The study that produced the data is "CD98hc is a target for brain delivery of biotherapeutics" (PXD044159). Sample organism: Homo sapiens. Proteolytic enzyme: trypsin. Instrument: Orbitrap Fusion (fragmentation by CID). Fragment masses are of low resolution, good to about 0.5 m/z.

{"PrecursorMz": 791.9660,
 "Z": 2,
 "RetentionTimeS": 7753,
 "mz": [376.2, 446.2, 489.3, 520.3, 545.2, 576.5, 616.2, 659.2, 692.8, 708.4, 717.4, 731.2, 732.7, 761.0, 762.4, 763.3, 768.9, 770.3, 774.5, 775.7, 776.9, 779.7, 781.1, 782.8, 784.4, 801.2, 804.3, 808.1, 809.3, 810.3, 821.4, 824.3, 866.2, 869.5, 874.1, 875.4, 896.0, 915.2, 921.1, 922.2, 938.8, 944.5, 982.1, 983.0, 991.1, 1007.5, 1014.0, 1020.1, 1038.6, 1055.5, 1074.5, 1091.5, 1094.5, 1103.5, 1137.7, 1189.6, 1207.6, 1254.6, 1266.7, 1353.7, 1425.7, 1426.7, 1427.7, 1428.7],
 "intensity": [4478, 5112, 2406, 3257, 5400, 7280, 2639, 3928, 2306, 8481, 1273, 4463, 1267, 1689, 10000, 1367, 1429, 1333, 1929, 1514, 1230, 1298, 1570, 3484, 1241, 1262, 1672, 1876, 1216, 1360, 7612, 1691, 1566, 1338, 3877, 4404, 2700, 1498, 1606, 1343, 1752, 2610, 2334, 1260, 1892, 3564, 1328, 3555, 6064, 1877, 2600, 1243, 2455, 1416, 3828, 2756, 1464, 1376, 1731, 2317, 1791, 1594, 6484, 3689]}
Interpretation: [TMT6plex]-SEVYIWSLK[TMT6plex] 0.99
Modifications: a TMT 6/10/11-plex tag on the N-terminus and a TMT 6/10/11-plex tag on K9 | Chemical formula: C70[13C]8H121N13[15N]2O19 | Calculated mass: 1581.9172 Da | Intensity explained: 46% | Cleavages seen: 8 of 8 | Taxon: Homo sapiens
Fragment annotation:
mz,ion
376.2,y1
446.2,b2
489.3,y2
545.2,b3
576.5,y3
708.4,b4
762.4,y4
763.3,y4 isotope
782.8,precursor-H2O++
821.4,b5
875.4,y5
1007.5,b6
1038.6,y6
1094.5,b7
1137.7,y7
1189.6,b8-H2O
1207.6,b8
1266.7,y8